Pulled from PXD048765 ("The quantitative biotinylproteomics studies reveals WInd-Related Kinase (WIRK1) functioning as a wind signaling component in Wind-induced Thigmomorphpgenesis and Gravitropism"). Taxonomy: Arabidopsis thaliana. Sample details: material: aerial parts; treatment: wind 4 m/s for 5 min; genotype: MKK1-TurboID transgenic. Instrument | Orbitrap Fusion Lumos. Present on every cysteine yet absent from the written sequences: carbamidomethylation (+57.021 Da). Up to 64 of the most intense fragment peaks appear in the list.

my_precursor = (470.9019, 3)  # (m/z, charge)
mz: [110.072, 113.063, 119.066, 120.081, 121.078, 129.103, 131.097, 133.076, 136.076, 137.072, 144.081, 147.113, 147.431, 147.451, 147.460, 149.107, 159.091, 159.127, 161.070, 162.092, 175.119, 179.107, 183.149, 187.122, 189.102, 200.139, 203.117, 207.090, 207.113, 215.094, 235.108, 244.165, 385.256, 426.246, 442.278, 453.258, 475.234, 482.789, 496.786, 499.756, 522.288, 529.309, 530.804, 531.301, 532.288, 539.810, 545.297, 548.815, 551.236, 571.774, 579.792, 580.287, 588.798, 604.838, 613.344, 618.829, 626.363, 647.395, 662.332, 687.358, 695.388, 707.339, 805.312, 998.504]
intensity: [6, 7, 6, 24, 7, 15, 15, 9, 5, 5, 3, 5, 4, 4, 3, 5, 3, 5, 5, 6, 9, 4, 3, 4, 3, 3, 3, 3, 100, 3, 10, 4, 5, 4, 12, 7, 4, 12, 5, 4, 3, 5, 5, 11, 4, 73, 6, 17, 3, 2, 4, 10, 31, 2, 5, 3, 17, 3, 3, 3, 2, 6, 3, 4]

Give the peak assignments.
175.119 -> y1 +R, 385.256 -> y3 +PI, 442.278 -> y4 +G, 529.309 -> y5 +S, 626.363 -> y6 +P, 475.234 -> y8++ +RS(ph), 588.798 -> y10++ +NL, 662.332 -> y11++ +F, 235.108 -> b2 +SF, 695.388 -> y7-H3PO4, 426.246 -> y8-H3PO4++, 482.789 -> y9-H3PO4++, 539.810 -> y10-H3PO4++, 579.792 -> y10-H2O++, 580.287 -> y10-NH3++, 613.344 -> y11-H3PO4++, 687.358 -> b6-H3PO4, 207.113 -> a2, 531.301 -> int. FNLR, 551.236 -> int. NLRS(ph), 120.081 -> F immonium

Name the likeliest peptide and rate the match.
SFNLRS(ph)PSGPIR [confident]